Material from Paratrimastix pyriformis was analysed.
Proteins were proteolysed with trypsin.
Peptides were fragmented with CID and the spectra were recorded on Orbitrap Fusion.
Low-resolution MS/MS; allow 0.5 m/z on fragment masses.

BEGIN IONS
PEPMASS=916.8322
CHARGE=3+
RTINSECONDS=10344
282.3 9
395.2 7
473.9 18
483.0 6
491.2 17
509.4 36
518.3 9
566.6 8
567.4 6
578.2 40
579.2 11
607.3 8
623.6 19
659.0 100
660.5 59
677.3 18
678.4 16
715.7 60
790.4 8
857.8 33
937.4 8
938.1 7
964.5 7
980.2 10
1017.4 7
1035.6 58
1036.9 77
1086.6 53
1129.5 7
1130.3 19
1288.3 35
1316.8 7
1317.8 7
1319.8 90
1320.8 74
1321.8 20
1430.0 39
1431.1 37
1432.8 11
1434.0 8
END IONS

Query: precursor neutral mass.
2747.475 Da, i.e. (m/z − 1.00728) × 3.

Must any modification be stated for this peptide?
Yes; a TMT 6/10/11-plex tag on the N-terminus and carbamidomethylation on C21.

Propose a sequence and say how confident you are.
  (+229.16)-FMVAGQTAPLAIPADVFLVSC(+57.02)GVR (99%)

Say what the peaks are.
y4 at 491.2, y5 at 578.2, y6 at 677.3, y7 at 790.4, y8 at 937.4, y12 at 1319.8, y12++ at 660.5, y13 at 1432.8, y16++ at 857.8, b3 at 607.3, b7 at 964.5, b7++ at 483.0, b8 at 1035.6, b8++ at 518.3, b10++ at 623.6, b11 at 1316.8, b11++ at 659.0, b12 at 1430.0, b12++ at 715.7, b17++ at 980.2, b20++ at 1129.5, b8-H2O at 1017.4, y5 13C at 579.2, y12 13C at 1320.8, b12 13C at 1431.1, y13 13C at 1434.0

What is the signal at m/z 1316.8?
The ion b11 gives the peak at m/z 1316.8; it corresponds to the first 11 residues (FMVAGQTAPLA), charge 1+.

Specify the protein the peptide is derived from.
Flavo-diiron protein FprA1 (PAPYR_9608, A0ABQ8UF57), residues 1155 to 1178.